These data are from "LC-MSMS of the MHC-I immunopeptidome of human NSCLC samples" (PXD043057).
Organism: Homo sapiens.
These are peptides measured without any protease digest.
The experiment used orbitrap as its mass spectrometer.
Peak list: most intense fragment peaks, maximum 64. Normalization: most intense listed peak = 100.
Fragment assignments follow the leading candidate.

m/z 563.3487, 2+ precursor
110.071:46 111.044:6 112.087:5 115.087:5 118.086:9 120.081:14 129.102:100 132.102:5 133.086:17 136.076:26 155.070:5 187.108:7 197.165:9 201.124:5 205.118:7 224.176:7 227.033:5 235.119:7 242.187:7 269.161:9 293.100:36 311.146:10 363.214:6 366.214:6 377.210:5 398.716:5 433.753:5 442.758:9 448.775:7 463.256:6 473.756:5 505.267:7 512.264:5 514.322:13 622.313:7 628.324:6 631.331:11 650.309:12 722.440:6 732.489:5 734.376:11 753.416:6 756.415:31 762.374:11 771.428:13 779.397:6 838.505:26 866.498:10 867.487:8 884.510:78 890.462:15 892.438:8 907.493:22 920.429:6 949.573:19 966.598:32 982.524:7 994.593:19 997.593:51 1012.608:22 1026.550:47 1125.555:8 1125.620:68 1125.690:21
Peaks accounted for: {"884.510": "y7", "997.593": "y8", "110.071": "H immonium", "966.598": "a8", "756.415": "y6", "136.076": "Y immonium", "1125.690": "precursor", "994.593": "b8", "442.758": "y7²⁺", "269.161": "y2", "867.487": "y7-NH3", "242.187": "b2", "224.176": "b2-H2O", "366.214": "y3", "112.087": "R-NH3 immonium", "132.102": "y1"}
Putative peptide: KLKARYPHL, 99%
Mods: none | Formula: C53H88N16O11 | Calculated monoisotopic mass: 1124.6818 Da | Intensity explained: 35% | Backbone bonds with an ion: 6 of 8 | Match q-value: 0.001 | Protein match: cAMP-regulated phosphoprotein 19 (ARPP19, P56211) | Position in protein: 31-39 | Taxon: Homo sapiens | Measured neutral mass: 1124.683 Da | Residues whose order the peaks leave open: A4-Y6